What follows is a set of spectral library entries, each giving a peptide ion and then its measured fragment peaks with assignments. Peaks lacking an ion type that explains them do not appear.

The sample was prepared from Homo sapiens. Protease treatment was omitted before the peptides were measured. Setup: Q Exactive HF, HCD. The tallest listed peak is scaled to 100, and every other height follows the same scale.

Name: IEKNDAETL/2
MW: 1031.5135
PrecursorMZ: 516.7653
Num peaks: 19
74.061 26 imm. T
84.045 8 imm. E-H2O
84.081 20 imm. K-NH3
86.097 100 imm. L/I
102.056 22 imm. E
132.102 51 y_1
215.139 40 a_2
233.150 56 y_2
243.134 21 b_2
400.694 4 b_7^2
429.209 4 KNDA internal
430.158 6 NDAE internal
507.758 6 precursor-H2O^2
671.334 6 b_6
772.380 7 y_7-H2O
790.396 12 y_7
800.379 15 b_7
901.427 8 b_8
919.439 7 y_8
How sure: secure